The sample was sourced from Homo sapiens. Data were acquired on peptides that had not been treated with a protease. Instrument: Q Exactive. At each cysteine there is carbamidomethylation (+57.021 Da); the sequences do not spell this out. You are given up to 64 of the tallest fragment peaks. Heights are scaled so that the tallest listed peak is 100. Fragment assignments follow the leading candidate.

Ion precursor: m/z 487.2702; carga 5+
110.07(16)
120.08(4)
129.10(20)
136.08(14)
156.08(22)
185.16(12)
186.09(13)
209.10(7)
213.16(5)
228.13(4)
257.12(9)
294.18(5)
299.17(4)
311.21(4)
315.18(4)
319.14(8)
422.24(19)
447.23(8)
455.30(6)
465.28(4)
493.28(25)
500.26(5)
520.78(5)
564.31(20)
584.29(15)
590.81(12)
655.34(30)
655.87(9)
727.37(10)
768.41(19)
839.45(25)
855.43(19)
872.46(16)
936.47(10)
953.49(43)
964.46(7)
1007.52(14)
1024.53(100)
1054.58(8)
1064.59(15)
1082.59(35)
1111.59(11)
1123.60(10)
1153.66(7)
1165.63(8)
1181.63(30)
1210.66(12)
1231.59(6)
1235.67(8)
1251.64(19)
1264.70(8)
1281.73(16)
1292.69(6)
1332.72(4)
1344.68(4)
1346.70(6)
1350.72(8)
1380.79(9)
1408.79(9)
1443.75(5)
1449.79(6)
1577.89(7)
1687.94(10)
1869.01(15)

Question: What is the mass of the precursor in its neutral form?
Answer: The m/z less the proton mass (1.00728), all multiplied by 5, is 2431.315 Da.

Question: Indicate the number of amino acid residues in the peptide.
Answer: Its length is 23 residues.

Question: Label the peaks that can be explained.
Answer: y1 +H = 156.08 | y2 +Y = 319.14 | y3 +K = 447.23 | y4 +H = 584.29 | y6 +LA = 768.41 | y7 +A = 839.45 | y8 +N = 953.49 | y9 +A = 1024.53 | y10 +V = 1123.60 | y11^2 +G = 590.81 | y12 +A = 1251.64 | y13 +V = 1350.72 | y14 +V = 1449.79 | y15 +K = 1577.89 | y17 +YQ = 1869.01 | b3 +PPV = 294.18 | b4 +Q = 422.24 | b5 +A = 493.28 | b6 +A = 564.31 | b7 +Y = 727.37 | b8 +Q = 855.43 | b10 +KV = 1082.59 | b14 = 1408.79 | y8-NH3 = 936.47 | b10-H2O = 1064.59 | b12-NH3 = 1235.67 | b13-NH3 = 1292.69 | a5 = 465.28 | a14 = 1380.79 | internal AN = 186.09 | internal AH = 209.10 | internal VQ = 228.13 | internal ANA = 257.12 | internal VQA = 299.17 | internal QKVV = 455.30 | internal AHKY = 500.26 | H immonium = 110.07 | Y immonium = 136.08

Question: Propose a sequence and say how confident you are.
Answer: PPVQAAYQKVVAGVANALAHKYH
Assignment confidence: confident, 99%
Lower-ranked matches: none

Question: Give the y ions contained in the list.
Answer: y1, y2, y3, y4, y6, y7, y8, y9, y10, y11, y12, y13, y14, y15 and y17.

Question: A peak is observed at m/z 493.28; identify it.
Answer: m/z 493.28 is labelled b5, which refers to the first 5 residues (PPVQA), charge 1+.

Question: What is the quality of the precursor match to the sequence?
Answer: That is an error of +0.9 ppm, since the calculated m/z is 487.2698.

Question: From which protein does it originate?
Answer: Hemoglobin subunit beta (HBB, P68871), residues 125 to 147.